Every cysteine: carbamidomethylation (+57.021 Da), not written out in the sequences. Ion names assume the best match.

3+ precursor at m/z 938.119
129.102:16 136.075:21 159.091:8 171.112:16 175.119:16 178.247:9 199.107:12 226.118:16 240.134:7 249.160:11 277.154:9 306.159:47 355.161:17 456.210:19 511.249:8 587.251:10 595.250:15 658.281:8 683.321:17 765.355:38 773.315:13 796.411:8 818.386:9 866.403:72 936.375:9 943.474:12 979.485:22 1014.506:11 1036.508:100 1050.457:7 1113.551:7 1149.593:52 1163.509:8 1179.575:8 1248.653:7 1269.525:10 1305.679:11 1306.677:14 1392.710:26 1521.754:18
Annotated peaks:
y1	175.119
y2	306.159
y5	595.250
y7	765.355
y8	866.403
y9	979.485
y10	1036.508
y11	1149.593
y12	1248.653
y13	1305.679
y14	1392.710
y15	1521.754
y21^2+	1113.551
b2	199.107
b4	456.210
b5	587.251
b6	658.281
b7	773.315
b8	936.375
b10	1163.509
a2	171.112
internal PQ	226.118
internal YL-CO	249.160
internal YL	277.154
internal PQE	355.161
immonium Y	136.075
y13 iso1	1306.677
Putative peptide: TPQEMADYLNKESGVLGITGISSDMR 0.99
PTMs: none | Calculated monoisotopic mass: 2811.3419 Da | Share of listed intensity explained: 82% | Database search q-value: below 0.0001 | Source protein: Acetate kinase (ackA, A0A1P8JJ29) | Position in protein: 260-285 | Taxon: Prevotella intermedia

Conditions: Material from Prevotella intermedia ATCC 25611 = DSM 20706 was analysed. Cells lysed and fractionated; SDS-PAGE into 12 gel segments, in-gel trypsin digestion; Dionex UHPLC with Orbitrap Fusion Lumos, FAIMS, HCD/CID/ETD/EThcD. The proteins underwent trypsin digestion. The mass spectrometer used for acquisition was Orbitrap Fusion Lumos.